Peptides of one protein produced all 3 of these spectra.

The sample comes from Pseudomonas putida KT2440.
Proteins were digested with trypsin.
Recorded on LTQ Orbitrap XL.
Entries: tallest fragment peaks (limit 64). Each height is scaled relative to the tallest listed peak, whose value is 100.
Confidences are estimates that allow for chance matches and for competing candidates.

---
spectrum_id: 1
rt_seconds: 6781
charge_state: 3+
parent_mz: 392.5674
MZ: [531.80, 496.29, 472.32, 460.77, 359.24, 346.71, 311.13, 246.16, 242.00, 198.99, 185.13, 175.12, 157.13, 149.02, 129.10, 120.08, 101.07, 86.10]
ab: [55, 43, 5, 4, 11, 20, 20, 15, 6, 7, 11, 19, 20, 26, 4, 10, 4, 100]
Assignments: 86.10: Imm-L/I, 157.13: a_2, 175.12: y_1, 185.13: b_2, 346.71: y_5^2, 460.77: y_7^2, 496.29: y_8^2, 531.80: y_9^2
Possible peptides: {"IAALDVVYRR": "very strong, 99%"}

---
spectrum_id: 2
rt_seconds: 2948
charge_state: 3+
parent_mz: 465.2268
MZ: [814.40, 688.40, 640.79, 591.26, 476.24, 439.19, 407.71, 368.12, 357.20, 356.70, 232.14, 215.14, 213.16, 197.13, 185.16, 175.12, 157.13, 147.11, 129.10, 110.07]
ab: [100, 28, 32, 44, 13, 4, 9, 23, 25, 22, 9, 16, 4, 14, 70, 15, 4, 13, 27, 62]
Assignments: 110.07: Imm-H, 175.12: y_1, 185.16: a_2, 213.16: b_2, 232.14: y_2, 368.12: int. DDH, 407.71: y_7^2, 476.24: y_8^2, 591.26: y_10^2, 640.79: y_11^2, 814.40: y_7
Possible peptides: {"LVDDHPEVQEGR": "very strong, 99%"}

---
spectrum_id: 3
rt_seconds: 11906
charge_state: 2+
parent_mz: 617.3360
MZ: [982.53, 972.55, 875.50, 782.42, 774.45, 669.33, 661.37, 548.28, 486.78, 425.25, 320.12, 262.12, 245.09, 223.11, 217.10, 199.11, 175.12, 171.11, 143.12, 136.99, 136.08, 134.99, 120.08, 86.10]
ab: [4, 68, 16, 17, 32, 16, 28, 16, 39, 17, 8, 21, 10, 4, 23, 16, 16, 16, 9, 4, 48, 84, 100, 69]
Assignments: 86.10: Imm-L/I, 120.08: Imm-F, 171.11: int. PT-CO, 175.12: y_1, 199.11: int. PT, 245.09: b_2-NH3, 262.12: b_2, 486.78: y_8^2, 548.28: y_4, 661.37: y_5, 774.45: y_6, 875.50: y_7, 972.55: y_8
Possible peptides: {"FNPTLIEMLR": "very strong, 99%"}

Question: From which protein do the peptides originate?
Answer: DNA helicase-related protein (PP_3691, Q88GN0).